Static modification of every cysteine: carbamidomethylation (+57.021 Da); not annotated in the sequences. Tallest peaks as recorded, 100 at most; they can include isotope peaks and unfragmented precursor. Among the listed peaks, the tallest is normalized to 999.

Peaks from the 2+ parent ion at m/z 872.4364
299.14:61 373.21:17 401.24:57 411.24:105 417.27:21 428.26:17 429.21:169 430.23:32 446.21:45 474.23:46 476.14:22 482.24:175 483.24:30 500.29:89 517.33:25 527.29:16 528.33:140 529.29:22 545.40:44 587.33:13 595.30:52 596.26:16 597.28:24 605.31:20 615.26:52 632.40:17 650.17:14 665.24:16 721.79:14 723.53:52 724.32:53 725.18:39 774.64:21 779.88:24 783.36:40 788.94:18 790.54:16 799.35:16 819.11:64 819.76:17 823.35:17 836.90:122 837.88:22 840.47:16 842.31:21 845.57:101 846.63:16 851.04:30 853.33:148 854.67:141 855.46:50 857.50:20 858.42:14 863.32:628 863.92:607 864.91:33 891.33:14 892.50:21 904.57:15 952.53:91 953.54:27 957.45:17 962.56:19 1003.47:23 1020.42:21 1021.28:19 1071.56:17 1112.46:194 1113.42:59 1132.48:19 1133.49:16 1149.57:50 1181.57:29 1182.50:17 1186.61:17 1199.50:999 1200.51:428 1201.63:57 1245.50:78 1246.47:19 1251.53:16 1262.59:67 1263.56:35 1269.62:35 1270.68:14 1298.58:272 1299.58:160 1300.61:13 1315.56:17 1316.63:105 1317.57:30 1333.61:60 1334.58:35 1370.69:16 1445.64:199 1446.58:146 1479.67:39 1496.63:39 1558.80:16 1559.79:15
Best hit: QGLFVSCVEEIAYTK (confident, 99%)
Modifications: only the fixed ones | Chemical formula: C78H122N18O25S | Explained intensity: 69% | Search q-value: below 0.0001 | Observed mass: 1742.858 Da | Residues the ladder does not order: Q1-G2, T14-K15
Annotated peaks: 299.14 (b3+), 411.24 (y3+), 429.21 (b4-NH3+), 430.23 (b4-NH3+ isotope), 446.21 (b4+), 482.24 (y4+), 483.24 (y4+ isotope), 517.33 (a5+), 528.33 (b5-NH3+), 529.29 (b5-NH3+ isotope), 545.40 (b5+), 595.30 (y5+), 596.26 (y5+ isotope), 615.26 (b6-NH3+), 723.53 (y12++), 724.32 (y6+), 779.88 (y13++), 853.33 (y7+), 863.32 (precursor-H2O++), 952.53 (y8+), 953.54 (y8+ isotope), 1003.47 (b9-NH3+), 1020.42 (b9+), 1112.46 (y9+), 1113.42 (y9+ isotope), 1149.57 (b10+), 1181.57 (y10-H2O+), 1199.50 (y10+), 1200.51 (y10+ isotope), 1245.50 (b11-NH3+), 1246.47 (b11-NH3+ isotope), 1262.59 (b11+), 1263.56 (b11+ isotope), 1298.58 (y11+), 1299.58 (y11+ isotope), 1316.63 (b12-NH3+), 1317.57 (b12-NH3+ isotope), 1333.61 (b12+), 1334.58 (b12+ isotope), 1445.64 (y12+), 1446.58 (y12+ isotope), 1479.67 (b13-NH3+), 1496.63 (b13+)

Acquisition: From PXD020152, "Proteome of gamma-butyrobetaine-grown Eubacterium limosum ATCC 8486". The sample material stems from Eubacterium limosum. Conditions of this sample: strain: ATCC 8486; genome: CP019962.1; material: cells; treatment: gamma-butyrobetaine as growth substrate; dose: 50 mM; medium: defined anaerobic low salt medium. The proteins were cleaved with trypsin. Acquired on Orbitrap Fusion. The fragment scans are low resolution (about ±0.5 m/z).